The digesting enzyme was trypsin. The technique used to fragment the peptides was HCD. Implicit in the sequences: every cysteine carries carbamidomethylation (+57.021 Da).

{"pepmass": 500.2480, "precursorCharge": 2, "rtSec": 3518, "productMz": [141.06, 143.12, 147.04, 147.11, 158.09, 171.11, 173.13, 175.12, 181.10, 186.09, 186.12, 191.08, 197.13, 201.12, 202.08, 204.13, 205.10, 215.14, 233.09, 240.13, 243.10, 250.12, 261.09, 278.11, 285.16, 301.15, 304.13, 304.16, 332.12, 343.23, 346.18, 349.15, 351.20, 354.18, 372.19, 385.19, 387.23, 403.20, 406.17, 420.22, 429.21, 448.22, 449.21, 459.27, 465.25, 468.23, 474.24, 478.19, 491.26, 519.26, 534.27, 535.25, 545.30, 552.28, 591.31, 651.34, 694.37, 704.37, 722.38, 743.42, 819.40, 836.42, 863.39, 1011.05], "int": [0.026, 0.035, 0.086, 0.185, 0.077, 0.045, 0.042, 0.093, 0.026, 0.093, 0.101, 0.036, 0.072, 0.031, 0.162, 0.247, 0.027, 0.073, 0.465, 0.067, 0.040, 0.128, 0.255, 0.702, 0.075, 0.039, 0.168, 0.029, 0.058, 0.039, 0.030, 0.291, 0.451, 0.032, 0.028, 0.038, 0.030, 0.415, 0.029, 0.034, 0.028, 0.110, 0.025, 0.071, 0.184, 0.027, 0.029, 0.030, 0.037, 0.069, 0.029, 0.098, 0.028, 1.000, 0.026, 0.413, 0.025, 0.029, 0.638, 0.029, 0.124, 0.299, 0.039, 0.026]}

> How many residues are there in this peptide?
Peptide length = 9 residues.

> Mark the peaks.
147.11 = y1+ | 204.13 = y2+ | 351.20 = y3+ | 465.25 = y4+ | 552.28 = y5+ | 651.34 = y6+ | 722.38 = y7+ | 836.42 = y8+ | 278.11 = b2+ | 349.15 = b3+ | 448.22 = b4+ | 535.25 = b5+ | 186.12 = y2-H2O+ | 534.27 = y5-H2O+ | 704.37 = y7-H2O+ | 819.40 = y8-NH3+ | 261.09 = b2-NH3+ | 332.12 = b3-NH3+ | 250.12 = a2+ | 420.22 = a4+ | 143.12 = AV-CO internal | 158.09 = NA-CO internal | 171.11 = AV internal | 186.09 = NA internal | 202.08 = SN internal | 205.10 = FG internal | 285.16 = NAV internal | 301.15 = VSN internal | 372.19 = NAVS internal | 406.17 = SNFG internal

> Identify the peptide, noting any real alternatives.
YNAVSNFGK
Reliability: 0.99

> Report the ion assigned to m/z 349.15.
Peak m/z 349.15 -> b3+: the first 3 residues (YNA), charge 1+.

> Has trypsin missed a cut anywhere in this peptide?
The peptide contains none.

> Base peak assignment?
m/z 552.28 = y5+; the last 5 residues (SNFGK), charge 1+.